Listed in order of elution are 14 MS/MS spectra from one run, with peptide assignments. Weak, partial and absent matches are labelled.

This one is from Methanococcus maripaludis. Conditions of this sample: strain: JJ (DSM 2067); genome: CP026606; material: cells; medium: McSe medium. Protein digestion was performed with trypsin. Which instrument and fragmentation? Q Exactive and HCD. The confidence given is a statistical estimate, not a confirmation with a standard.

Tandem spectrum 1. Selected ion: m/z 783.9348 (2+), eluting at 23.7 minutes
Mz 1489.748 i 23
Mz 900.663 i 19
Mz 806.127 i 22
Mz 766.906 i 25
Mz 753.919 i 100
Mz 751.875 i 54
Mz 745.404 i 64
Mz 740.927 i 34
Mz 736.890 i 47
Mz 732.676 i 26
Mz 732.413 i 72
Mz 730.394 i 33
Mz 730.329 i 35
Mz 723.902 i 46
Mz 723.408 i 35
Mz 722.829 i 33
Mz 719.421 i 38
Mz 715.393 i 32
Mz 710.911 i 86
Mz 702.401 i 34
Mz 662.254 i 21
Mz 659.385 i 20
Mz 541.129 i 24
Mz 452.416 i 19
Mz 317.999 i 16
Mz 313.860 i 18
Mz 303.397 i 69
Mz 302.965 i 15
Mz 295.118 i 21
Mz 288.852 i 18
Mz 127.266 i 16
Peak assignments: -
Call: unassigned

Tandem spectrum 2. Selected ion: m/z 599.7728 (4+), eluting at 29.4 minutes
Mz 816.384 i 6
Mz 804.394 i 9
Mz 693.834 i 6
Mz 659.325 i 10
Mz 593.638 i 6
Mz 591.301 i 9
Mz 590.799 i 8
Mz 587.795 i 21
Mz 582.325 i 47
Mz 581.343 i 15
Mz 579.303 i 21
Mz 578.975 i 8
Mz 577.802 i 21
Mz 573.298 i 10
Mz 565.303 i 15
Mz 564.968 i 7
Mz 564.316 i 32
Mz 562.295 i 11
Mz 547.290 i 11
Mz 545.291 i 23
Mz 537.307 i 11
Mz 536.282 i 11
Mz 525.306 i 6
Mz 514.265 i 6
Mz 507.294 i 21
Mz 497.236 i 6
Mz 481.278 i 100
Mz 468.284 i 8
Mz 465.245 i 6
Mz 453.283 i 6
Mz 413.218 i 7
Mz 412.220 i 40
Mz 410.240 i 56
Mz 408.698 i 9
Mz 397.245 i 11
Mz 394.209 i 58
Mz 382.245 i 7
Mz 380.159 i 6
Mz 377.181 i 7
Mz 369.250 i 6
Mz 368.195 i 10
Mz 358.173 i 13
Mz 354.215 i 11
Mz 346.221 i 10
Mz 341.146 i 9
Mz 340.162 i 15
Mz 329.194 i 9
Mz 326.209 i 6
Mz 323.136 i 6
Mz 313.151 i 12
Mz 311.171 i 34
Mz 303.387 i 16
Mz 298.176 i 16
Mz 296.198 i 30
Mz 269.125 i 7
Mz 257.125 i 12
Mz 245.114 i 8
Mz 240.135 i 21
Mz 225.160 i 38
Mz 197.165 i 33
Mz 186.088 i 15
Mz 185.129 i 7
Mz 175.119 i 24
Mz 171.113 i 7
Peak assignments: -
Call: none found

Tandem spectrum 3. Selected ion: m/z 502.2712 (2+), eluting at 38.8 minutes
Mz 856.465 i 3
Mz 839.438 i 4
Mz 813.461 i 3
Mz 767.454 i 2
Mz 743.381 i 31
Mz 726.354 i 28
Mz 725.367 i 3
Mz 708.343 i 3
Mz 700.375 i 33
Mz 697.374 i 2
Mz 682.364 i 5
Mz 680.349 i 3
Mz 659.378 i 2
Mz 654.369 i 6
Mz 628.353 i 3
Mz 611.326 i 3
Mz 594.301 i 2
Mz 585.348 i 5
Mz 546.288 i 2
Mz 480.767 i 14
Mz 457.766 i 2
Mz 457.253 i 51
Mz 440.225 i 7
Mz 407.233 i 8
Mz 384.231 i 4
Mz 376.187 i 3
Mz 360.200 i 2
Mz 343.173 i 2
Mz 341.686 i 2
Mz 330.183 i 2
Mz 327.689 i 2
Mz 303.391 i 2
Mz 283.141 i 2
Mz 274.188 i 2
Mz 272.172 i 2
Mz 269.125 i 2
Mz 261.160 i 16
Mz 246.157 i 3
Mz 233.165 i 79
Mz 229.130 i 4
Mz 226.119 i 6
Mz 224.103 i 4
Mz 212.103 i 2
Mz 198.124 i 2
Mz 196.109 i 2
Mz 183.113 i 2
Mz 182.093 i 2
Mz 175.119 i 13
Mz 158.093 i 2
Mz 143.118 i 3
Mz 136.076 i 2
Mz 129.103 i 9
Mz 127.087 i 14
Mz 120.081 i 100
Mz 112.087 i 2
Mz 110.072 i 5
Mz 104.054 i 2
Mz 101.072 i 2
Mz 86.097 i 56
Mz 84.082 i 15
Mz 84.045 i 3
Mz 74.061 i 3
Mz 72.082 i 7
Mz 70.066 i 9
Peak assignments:
mz,ion
120.08,Imm-F
233.17,a2
86.10,Imm-L/I
700.38,b6
743.38,y6
726.35,y6-NH3
261.16,b2
84.08,Imm-K-NH3
175.12,y1
440.23,int(SSHK)
682.36,b6-H2O
110.07,Imm-H
839.44,y7-NH3
856.47,y7
725.37,y6-H2O
84.05,Imm-E-H2O
112.09,Imm-R-NH3
158.09,y1-NH3
341.69,b6-H2O++
330.18,b3-H2O
Call: FISSHKER [0.40]; something else [0.60]

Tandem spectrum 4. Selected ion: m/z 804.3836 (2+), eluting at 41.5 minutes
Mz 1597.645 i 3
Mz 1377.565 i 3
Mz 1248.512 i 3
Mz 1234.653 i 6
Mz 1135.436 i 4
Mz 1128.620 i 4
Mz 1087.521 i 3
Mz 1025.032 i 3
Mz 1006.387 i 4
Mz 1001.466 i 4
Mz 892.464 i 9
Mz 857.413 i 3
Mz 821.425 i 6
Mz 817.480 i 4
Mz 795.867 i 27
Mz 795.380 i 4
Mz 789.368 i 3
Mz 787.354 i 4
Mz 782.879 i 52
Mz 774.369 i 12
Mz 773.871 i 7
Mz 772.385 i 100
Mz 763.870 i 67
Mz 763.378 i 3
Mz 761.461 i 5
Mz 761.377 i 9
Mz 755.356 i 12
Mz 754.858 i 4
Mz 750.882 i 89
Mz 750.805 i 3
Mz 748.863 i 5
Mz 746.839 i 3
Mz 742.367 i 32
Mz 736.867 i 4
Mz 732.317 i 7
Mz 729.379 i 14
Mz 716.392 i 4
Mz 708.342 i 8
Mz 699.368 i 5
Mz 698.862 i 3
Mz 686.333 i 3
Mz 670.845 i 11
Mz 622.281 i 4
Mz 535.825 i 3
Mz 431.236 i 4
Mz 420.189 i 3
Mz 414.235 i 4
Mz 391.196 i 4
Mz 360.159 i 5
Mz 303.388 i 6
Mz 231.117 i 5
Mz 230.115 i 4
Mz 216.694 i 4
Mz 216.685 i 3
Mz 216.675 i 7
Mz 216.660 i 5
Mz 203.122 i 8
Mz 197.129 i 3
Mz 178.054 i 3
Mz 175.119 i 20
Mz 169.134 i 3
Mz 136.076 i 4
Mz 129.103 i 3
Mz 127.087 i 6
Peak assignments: -
Call: no reliable match

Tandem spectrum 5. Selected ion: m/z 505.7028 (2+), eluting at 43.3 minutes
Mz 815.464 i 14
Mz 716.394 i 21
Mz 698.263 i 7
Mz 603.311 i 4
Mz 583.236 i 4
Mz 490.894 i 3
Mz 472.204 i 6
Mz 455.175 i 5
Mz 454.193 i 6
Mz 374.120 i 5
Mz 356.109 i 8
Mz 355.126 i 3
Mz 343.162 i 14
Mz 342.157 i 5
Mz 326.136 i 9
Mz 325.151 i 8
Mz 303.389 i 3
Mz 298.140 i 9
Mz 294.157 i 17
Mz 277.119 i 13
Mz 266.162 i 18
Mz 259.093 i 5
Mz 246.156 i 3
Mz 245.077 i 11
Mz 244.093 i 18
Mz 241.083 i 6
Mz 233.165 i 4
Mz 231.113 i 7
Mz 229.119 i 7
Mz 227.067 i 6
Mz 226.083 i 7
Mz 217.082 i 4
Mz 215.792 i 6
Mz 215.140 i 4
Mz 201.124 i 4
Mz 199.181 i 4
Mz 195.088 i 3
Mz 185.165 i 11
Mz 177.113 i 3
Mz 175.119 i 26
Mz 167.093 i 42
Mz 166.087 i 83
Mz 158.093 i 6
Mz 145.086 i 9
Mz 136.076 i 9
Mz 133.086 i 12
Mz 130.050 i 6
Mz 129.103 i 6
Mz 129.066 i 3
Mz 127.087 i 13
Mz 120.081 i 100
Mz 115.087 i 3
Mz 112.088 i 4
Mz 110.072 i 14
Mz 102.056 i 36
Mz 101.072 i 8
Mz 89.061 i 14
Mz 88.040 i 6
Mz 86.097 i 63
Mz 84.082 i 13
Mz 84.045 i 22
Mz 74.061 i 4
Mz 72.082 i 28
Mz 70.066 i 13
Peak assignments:
mz,ion
120.08,Imm-F
166.09,y1
102.06,Imm-E
72.08,Imm-V
84.05,Imm-E-H2O
244.09,b2
343.16,b3
277.12,y2-H2O
326.14,b3-NH3
325.15,b3-H2O
356.11,int(EED-H2O)
101.07,a1
226.08,b2-H2O
698.26,b6-H2O
454.19,b4-H2O
472.20,b4
88.04,Imm-D
227.07,b2-NH3
374.12,int(EED)
455.18,b4-NH3
583.24,b5-H2O
Call: QDVEEDEF [0.70]; something else [0.30]

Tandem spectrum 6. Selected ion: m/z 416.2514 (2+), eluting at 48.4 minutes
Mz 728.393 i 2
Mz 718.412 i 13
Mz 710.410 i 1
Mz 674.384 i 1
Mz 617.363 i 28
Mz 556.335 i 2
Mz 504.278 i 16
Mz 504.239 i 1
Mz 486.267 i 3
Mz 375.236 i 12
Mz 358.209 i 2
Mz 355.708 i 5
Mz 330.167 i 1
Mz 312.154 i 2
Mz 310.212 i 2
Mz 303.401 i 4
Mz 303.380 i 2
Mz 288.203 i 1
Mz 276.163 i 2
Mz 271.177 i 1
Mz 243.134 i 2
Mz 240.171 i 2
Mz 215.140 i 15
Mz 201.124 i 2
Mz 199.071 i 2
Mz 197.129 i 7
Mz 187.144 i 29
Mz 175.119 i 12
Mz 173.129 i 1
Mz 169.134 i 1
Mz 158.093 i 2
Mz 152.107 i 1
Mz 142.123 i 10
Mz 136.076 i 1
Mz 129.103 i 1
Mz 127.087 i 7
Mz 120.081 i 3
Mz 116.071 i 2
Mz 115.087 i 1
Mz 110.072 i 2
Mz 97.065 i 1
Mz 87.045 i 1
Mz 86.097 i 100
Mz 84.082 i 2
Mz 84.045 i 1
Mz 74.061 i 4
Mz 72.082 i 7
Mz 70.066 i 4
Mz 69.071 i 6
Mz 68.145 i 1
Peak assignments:
mz,ion
86.10,Imm-L/I
187.14,a2
617.36,y5
504.28,y4
215.14,b2
718.41,y6
375.24,y3
175.12,y1
197.13,b2-H2O
74.06,Imm-T
486.27,y4-H2O
158.09,y1-NH3
201.12,int(SI)
243.13,int(LE)
358.21,y3-NH3
312.15,int(LES-H2O)
310.21,b3-H2O
288.20,y2
330.17,int(LES)
173.13,int(SI-CO)
84.05,Imm-E-H2O
271.18,y2-NH3
Call: ITLESIR [0.99]
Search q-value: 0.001
Order taken from the database: none

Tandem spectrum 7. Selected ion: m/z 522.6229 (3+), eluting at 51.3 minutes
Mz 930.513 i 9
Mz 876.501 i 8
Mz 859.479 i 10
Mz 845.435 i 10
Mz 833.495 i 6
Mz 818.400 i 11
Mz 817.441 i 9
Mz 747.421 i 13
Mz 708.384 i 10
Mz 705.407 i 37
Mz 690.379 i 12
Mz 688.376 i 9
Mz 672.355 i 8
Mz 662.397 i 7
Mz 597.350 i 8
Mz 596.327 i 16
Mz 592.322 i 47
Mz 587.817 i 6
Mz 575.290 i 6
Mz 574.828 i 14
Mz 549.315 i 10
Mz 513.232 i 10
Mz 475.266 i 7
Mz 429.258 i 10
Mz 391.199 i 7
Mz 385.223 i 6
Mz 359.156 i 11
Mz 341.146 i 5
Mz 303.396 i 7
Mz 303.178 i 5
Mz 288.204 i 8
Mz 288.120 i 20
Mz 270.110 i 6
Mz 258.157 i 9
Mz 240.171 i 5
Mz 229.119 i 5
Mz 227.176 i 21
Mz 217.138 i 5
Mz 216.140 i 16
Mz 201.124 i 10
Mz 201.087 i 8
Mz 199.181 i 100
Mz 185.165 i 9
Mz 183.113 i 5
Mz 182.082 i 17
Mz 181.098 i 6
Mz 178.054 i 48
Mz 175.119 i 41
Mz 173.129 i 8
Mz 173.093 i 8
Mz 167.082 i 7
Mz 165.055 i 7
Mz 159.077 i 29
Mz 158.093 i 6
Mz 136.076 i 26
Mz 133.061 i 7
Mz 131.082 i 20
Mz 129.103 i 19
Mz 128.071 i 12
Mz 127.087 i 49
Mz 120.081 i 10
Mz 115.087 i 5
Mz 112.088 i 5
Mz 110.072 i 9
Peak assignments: -
Call: unidentified

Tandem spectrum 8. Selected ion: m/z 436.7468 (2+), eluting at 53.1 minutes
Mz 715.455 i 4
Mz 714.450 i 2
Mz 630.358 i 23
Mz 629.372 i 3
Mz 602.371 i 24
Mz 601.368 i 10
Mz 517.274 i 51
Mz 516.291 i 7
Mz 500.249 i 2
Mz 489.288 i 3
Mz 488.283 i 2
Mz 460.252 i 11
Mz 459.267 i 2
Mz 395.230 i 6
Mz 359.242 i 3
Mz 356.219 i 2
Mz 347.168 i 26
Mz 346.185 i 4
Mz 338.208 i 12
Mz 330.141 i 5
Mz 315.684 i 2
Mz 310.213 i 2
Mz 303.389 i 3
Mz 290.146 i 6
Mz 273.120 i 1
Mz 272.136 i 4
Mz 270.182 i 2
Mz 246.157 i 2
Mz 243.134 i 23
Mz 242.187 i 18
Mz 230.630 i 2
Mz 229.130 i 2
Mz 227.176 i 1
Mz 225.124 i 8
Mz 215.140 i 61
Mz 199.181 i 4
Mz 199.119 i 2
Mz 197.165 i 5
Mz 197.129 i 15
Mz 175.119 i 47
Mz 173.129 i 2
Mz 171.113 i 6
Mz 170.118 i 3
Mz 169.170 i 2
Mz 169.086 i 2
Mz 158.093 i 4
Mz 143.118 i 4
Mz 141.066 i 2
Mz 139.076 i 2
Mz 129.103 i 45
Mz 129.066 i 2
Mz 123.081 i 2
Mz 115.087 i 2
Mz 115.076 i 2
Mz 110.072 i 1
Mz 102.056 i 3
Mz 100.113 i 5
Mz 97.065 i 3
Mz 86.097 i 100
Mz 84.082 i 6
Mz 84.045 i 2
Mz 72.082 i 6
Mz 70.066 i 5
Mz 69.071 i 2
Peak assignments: -
Call: none found

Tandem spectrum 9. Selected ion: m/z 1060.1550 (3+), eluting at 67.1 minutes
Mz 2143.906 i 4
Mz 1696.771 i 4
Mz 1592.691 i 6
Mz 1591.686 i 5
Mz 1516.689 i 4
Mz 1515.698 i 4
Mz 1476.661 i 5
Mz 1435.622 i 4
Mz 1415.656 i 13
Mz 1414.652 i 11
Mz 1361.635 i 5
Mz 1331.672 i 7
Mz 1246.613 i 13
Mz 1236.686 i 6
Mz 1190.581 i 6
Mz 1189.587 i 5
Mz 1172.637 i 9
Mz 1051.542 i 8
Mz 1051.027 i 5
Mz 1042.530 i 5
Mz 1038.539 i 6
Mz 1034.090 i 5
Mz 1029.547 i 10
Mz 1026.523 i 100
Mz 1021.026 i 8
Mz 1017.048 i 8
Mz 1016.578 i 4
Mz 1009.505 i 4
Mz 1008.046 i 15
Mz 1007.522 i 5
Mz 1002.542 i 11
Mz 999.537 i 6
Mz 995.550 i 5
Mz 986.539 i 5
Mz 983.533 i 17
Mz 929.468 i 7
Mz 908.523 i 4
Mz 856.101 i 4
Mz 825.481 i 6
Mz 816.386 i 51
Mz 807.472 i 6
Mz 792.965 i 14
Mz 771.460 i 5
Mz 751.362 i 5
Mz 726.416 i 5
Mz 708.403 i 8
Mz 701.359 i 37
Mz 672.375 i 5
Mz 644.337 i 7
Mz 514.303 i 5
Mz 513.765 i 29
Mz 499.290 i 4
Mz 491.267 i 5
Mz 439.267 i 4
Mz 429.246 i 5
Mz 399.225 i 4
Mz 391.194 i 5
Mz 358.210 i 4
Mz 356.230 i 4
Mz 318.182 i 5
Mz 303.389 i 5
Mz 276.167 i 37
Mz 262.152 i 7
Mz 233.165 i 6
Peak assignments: -
Call: no reliable match

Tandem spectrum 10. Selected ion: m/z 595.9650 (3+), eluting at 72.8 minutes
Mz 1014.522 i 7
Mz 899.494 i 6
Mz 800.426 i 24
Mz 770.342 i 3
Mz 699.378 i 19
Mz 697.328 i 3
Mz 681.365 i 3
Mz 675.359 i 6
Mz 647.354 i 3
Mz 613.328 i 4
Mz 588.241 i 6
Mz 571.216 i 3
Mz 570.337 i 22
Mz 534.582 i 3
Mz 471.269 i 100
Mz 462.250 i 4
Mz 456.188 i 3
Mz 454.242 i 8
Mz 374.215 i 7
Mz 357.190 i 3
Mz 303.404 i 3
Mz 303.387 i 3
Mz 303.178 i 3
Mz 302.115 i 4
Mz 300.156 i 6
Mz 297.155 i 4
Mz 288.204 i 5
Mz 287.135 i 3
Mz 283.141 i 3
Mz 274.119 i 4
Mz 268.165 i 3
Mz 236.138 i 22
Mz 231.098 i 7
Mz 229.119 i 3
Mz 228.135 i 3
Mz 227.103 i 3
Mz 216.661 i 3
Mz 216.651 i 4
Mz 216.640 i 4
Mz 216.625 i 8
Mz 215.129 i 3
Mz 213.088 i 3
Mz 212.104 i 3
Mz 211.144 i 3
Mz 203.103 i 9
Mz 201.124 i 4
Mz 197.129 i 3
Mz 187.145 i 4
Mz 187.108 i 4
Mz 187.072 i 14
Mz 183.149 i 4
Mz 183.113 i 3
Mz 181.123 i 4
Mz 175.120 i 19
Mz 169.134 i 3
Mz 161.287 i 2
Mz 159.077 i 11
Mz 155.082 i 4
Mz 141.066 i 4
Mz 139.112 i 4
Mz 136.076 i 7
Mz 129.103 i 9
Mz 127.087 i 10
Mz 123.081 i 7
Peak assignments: -
Call: unidentified

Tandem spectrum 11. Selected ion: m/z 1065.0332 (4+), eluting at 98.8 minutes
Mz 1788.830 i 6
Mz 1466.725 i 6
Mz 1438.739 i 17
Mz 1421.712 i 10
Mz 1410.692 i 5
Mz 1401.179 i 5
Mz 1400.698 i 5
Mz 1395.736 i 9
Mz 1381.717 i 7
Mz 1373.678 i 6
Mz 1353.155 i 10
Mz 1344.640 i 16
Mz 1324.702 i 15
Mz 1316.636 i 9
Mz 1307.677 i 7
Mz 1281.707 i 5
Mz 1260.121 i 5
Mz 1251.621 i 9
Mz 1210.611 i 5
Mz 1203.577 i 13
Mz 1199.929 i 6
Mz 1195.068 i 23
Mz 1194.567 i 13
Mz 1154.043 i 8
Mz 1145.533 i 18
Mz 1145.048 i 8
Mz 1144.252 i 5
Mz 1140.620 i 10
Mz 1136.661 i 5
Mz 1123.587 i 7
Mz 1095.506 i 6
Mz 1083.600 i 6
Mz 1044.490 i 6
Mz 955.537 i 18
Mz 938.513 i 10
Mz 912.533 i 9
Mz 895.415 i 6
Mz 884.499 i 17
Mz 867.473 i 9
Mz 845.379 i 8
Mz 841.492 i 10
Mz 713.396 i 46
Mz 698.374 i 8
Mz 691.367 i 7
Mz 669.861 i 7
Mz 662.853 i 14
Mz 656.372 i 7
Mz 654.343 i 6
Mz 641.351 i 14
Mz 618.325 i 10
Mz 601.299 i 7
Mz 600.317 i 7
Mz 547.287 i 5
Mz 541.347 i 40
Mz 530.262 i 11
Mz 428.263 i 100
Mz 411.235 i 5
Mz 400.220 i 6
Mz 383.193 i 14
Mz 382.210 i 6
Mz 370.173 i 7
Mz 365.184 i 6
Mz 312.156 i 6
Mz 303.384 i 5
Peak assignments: -
Call: unassigned

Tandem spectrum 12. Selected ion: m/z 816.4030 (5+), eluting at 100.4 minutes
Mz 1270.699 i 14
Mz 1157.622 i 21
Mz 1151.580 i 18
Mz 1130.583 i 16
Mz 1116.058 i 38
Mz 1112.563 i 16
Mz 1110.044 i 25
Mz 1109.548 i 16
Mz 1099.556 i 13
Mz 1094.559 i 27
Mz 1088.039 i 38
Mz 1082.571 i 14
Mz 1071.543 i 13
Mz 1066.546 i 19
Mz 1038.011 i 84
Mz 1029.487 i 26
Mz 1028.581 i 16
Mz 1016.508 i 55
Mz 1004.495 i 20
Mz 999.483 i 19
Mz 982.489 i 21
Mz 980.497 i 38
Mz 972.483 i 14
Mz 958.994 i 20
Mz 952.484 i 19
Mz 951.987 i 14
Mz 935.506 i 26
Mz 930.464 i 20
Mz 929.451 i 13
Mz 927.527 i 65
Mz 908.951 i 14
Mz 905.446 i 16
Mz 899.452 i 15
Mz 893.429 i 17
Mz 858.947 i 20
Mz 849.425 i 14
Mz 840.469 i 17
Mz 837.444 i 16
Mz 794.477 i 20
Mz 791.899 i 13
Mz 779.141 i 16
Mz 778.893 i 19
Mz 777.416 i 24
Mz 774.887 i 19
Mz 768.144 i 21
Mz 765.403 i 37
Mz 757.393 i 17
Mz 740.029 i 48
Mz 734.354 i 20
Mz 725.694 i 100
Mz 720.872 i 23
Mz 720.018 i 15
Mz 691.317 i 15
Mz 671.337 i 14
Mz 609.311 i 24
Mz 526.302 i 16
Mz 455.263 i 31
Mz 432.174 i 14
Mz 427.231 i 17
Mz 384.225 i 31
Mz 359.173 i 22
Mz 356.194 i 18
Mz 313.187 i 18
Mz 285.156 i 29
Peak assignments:
mz,ion
384.23,b5
455.26,b6
958.99,y15++
313.19,b4
526.30,b7
837.44,y13++
691.32,y5
Call: AAVAAAASGISVC(+57.02)M(+15.99)ATGNSNAGVNGWYLSQLLHKEYHSR [0.60]; something else [0.40]

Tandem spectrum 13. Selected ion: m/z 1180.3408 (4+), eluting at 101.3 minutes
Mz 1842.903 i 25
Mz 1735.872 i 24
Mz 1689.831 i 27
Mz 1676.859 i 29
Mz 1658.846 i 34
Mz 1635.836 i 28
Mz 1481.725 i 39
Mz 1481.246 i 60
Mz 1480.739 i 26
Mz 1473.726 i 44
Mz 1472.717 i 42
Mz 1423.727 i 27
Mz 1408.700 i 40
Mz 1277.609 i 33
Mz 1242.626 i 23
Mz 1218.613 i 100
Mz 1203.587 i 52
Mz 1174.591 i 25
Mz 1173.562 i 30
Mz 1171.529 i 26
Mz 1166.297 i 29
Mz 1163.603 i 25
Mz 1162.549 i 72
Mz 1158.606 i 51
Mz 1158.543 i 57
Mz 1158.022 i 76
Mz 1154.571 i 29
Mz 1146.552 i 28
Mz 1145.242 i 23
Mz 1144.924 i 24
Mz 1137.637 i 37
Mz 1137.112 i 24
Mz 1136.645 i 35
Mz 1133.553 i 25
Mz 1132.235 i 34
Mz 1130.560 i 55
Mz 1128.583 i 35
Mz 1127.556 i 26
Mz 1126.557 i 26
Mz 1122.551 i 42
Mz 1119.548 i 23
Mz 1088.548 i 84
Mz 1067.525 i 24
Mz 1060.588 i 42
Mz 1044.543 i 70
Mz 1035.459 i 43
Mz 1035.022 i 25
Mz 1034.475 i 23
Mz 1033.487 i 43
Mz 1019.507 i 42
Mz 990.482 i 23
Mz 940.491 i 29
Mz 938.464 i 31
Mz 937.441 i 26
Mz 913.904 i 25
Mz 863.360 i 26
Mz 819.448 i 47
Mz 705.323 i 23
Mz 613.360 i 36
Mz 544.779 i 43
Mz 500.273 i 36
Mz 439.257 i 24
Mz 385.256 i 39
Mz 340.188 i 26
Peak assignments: -
Call: no confident match

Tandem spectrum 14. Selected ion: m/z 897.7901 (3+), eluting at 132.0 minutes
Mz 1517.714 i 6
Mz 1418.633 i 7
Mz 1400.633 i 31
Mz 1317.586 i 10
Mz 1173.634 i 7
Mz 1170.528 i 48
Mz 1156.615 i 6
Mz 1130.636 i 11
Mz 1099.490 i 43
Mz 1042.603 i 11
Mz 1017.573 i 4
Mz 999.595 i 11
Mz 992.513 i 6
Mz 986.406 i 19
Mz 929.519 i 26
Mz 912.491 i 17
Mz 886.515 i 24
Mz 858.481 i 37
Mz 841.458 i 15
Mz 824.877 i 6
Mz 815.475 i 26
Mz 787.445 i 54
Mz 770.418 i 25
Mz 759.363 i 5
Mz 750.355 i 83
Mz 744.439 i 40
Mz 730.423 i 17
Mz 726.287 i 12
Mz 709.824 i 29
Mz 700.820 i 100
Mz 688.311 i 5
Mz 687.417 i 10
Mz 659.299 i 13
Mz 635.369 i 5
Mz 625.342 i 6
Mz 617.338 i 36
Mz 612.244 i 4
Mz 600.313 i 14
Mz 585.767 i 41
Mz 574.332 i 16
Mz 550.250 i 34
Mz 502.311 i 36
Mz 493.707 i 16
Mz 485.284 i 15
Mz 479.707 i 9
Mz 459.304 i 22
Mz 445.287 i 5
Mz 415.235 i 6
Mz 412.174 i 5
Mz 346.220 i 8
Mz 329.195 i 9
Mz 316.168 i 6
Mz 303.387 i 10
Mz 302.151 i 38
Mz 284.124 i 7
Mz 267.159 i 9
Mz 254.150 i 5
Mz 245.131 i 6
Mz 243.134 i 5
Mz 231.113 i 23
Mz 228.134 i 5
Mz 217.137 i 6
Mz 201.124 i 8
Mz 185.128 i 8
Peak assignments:
mz,ion
1170.53,b11
1099.49,b10
1400.63,b13-H2O
986.41,b9
726.29,b7
1317.59,b12
284.12,b3
1418.63,b13
1156.62,y11-H2O
1517.71,b14
612.24,b6
Call: APDPAC(+57.02)NPYLAFTVM(+15.99)LAAGLDGVRR [0.40]; PADPAC(+57.02)NPYLAFTVM(+15.99)LAAGLDGVRR [0.05]; something else [0.55]